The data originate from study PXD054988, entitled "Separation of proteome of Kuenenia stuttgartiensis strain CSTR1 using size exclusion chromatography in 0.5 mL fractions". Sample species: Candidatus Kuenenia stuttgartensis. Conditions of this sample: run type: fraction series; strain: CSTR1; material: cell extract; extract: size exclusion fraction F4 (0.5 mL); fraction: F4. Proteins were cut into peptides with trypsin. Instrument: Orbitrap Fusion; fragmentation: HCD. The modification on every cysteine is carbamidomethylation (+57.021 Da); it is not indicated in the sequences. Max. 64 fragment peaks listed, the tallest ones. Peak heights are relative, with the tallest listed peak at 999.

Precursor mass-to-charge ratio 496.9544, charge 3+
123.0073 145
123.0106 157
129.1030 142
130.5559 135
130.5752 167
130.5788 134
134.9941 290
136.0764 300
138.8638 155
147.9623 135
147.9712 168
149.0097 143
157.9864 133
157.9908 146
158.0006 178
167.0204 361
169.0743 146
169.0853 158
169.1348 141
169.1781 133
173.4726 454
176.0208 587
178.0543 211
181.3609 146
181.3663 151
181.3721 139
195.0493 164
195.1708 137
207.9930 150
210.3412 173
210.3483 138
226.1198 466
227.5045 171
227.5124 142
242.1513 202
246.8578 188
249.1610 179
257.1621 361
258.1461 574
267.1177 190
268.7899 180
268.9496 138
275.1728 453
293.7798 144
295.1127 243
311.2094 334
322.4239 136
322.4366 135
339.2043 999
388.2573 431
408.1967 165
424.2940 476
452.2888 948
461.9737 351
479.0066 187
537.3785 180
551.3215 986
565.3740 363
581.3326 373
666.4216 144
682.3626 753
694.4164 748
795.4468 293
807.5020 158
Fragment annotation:
  275.1728 y2
  388.2573 y3
  551.3215 y4
  682.3626 y5
  795.4468 y6
  339.2043 b4
  452.2888 b5
  565.3740 b6
  694.4164 b7
  807.5020 b8
  129.1030 y1-H2O
  257.1621 y2-H2O
  258.1461 y2-NH3
  311.2094 a4
  424.2940 a5
  537.3785 a6
  666.4216 a7
  226.1198 int PGA
  242.1513 int GAL
  408.1967 int LMY
  581.3326 int PGALIE
  136.0764 imm. Y
Assignment: LPGALIELMYIQK (high)
PTMs: none; Elemental formula: C70H117N15O18S; Precursor mass error: -0.5 ppm; Cleavages seen: 8 of 12; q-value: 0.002; Neutral mass: 1487.841 Da; Order not shown by the fragments: L1-A4, Q12-K13